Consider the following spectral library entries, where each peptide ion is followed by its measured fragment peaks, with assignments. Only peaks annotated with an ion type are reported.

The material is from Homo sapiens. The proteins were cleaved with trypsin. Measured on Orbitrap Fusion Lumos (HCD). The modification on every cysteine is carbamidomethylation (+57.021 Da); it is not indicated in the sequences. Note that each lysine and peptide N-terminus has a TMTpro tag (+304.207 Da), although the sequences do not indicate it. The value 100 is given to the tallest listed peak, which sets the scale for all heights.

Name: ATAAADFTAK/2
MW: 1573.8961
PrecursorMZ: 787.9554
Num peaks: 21
305.215 37 intact tag
348.257 18 a_1
376.252 64 b_1
451.320 69 y_1
477.299 39 b_2
522.358 45 y_2
548.337 47 b_3
619.374 55 b_4
623.405 41 y_3
690.412 37 b_5
770.474 59 y_4
778.952 22 prec-H2O^2
805.438 100 b_6
885.500 35 y_5
952.506 44 b_7
956.538 31 y_6
1027.574 23 y_7
1053.555 32 b_8
1098.611 29 y_8
1124.591 23 b_9
1199.661 26 y_9
Posterior probability: 99%

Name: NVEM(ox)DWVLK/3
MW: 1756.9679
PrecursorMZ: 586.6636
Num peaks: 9
159.091 46 imm W
305.214 100 intact tag
451.320 68 y_1
518.325 17 b_2
546.393 29 y_2-H2O
564.403 78 y_2
647.368 23 b_3
663.472 22 y_3
909.429 55 b_5
Posterior probability: 99%

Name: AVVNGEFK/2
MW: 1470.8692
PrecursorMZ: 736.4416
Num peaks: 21
305.214 29 intact tag
348.256 19 a_1
376.251 100 b_1
447.325 16 a_2
451.319 56 y_1
475.319 95 b_2
546.393 7 a_3
574.388 63 b_3
598.388 50 y_2
688.431 45 b_4
727.433 23 y_3
727.928 34 prec-NH3^2
745.452 14 b_5
784.452 48 y_4
846.499 8 a_6
874.494 58 b_6
881.467 11 y_5-NH3
898.494 72 y_5
997.562 62 y_6
1021.562 33 b_7
1096.630 42 y_7
Posterior probability: 99%

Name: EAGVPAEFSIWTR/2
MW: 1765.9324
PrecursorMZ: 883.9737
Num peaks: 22
175.118 17 y_1
298.139 12 int. PAE
305.214 7 intact tag
406.261 10 a_1
434.256 37 b_1
445.218 7 y_3-NH3
462.245 8 y_3
505.293 13 b_2
562.315 40 b_3
633.388 27 a_4
661.383 81 b_4
809.429 28 y_6
829.471 8 b_6
874.967 12 prec-H2O^2
958.514 14 b_7
1089.533 7 y_9-NH3
1106.561 100 y_9
1174.604 9 b_9-H2O
1192.615 10 b_9
1205.630 10 y_10
1262.650 32 y_11
1333.687 64 y_12
Posterior probability: 99%